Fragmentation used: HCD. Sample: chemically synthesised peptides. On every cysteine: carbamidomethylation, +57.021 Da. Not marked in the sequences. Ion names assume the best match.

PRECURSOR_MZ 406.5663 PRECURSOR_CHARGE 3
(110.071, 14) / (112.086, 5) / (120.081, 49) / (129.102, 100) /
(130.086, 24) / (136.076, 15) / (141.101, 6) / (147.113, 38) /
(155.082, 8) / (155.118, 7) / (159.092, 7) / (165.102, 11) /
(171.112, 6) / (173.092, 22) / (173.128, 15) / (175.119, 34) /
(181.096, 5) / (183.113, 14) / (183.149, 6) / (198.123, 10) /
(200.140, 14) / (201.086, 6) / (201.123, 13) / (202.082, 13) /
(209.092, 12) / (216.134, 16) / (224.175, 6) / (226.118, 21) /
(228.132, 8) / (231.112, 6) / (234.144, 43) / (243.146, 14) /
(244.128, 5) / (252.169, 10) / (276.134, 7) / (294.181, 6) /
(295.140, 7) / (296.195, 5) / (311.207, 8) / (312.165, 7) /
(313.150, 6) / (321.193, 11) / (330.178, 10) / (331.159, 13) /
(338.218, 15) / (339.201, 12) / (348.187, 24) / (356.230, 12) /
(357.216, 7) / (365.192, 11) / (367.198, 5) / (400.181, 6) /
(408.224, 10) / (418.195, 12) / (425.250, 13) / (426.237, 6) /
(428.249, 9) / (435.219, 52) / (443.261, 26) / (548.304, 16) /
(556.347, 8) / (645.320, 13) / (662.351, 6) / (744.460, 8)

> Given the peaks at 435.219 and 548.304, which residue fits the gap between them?
Gap 113.085: leucine or isoleucine (L/I), residue mass 113.084.

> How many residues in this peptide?
11 residues.

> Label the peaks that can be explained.
129.102,y1-H2O+
130.086,y1-NH3+
147.113,y1+
173.128,internal LS-CO
183.113,internal LS-H2O
200.140,internal LN-CO
201.123,internal LS
202.082,internal SN
216.134,y2-H2O+
226.118,b2-NH3+
228.132,internal LN
234.144,y2+
243.146,b2+
330.178,y3-H2O+
331.159,y3-NH3+
338.218,b3-H2O+
339.201,b3-NH3+
348.187,y3+
356.230,b3+
418.195,y4-NH3+
425.250,b4-H2O+
426.237,b4-NH3+
428.249,internal LSLN
435.219,y4+
443.261,b4+
548.304,y5+
556.347,b5+
645.320,y6-NH3+
662.351,y6+

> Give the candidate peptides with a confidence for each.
{"NKLSLNLSNSK": "99%"}

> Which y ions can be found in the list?
y1, y2, y3, y4, y5 and y6.

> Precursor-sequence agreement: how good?
Theoretical m/z = 406.5665, thus error = -0.4 ppm.